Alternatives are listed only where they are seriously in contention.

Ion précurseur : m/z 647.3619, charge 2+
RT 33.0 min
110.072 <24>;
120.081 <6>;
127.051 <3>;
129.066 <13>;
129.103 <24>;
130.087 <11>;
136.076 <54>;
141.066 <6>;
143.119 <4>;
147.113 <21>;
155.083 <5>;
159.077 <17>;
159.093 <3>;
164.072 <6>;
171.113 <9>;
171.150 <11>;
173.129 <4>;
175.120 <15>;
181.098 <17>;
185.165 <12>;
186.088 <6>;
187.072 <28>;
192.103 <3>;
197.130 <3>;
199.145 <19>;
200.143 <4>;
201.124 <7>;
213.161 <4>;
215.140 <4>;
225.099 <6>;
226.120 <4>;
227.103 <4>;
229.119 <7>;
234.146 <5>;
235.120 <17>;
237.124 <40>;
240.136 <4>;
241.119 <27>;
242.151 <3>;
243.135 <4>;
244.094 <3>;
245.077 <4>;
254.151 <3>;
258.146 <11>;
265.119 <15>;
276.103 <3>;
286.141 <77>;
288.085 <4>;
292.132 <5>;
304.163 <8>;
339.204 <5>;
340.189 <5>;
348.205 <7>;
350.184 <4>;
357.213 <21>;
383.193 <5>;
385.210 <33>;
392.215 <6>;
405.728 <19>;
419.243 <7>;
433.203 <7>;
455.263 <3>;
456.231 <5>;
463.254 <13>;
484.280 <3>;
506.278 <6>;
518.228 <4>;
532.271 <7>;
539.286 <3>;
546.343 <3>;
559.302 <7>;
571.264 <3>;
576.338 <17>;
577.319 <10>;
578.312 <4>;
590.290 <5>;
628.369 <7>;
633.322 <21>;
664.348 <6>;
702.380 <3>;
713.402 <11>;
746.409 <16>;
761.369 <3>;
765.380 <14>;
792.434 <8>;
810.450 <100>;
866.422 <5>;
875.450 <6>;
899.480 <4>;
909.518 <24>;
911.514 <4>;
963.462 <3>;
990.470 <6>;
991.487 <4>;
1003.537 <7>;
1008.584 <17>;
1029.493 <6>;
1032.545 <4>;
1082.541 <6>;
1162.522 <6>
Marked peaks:
147.11: y1
234.15: y2
392.22: y4
463.25: y5
576.34: y6
713.40: y7
810.45: y8
405.73: y8++
909.52: y9
455.26: y9++
1008.58: y10
187.07: b2
286.14: b3
385.21: b4
484.28: b5
129.10: y1-H2O
130.09: y1-NH3
792.43: y8-H2O
159.08: a2
258.15: a3
357.21: a4
143.12: internal AV-CO
171.11: internal AV
171.15: internal VV-CO
197.13: internal VP
199.15: internal VV
235.12: internal PH
348.21: internal PHI
419.24: internal PHIA
506.28: internal PHIAS
110.07: imm(H)
Putative IDs:
1) N[Deamidated]AVVVPHIASASK, 0.98
Modified residues: deamidation on N1; Calculated monoisotopic mass: 1292.7089 Da; Mass error: +0.3 ppm; Matched intensity: 52%; Bond coverage: 10 of 12; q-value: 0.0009; Observed mass: 1292.709 Da; Order not shown by the fragments: N1-A2, S10-A11

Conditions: The digest was prepared with trypsin. Fragmentation: HCD.